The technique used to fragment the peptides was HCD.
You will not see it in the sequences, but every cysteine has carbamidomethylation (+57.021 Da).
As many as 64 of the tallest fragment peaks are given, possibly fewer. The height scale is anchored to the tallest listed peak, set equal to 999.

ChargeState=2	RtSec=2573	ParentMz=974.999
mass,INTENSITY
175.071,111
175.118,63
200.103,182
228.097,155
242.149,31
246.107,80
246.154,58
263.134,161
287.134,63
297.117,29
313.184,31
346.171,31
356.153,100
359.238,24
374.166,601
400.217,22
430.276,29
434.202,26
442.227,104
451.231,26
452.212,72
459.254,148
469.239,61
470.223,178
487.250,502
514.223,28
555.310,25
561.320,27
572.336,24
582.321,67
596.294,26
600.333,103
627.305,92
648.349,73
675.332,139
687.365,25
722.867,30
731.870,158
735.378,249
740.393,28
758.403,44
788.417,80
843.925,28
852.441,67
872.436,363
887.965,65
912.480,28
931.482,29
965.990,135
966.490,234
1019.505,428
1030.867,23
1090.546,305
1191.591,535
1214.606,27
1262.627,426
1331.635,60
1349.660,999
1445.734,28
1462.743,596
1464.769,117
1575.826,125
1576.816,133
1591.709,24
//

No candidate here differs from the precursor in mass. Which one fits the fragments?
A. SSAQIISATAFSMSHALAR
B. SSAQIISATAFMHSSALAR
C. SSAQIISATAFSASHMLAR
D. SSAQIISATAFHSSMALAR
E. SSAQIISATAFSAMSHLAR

Option: D; peptide: SSAQIISATAFHSSMALAR. Matched ions (b and y): 26 for A, 26 for B, 25 for C, 29 for D and 25 for E.

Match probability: 0.99
Matched peaks: [(175.071, "b2"), (175.118, "y1"), (200.103, "int AQ"), (228.097, "b3-H2O"), (242.149, "int QI"), (246.107, "b3"), (246.154, "y2"), (287.134, "int SAQ"), (313.184, "int AQI"), (346.171, "a4"), (356.153, "b4-H2O"), (359.238, "y3"), (374.166, "b4"), (400.217, "int SAQI"), (430.276, "y4"), (459.254, "a5"), (469.239, "b5-H2O"), (470.223, "b5-NH3"), (487.250, "b5"), (561.320, "y5"), (572.336, "a6"), (582.321, "b6-H2O"), (596.294, "y11 2+"), (600.333, "b6"), (648.349, "y6"), (675.332, "y13 2+"), (687.365, "b7"), (722.867, "y14-H2O 2+"), (731.870, "y14 2+"), (735.378, "y7"), (740.393, "b8-H2O"), (758.403, "b8"), (788.417, "y15 2+"), (872.436, "y8"), (887.965, "y17 2+"), (912.480, "b10-H2O"), (931.482, "y18 2+"), (965.990, "parent-H2O 2+"), (966.490, "parent-NH3 2+"), (1019.505, "y9"), (1090.546, "y10"), (1191.591, "y11"), (1214.606, "b12"), (1262.627, "y12"), (1331.635, "y13-H2O"), (1349.660, "y13"), (1462.743, "y14"), (1575.826, "y15"), (1576.816, "y15 iso1")]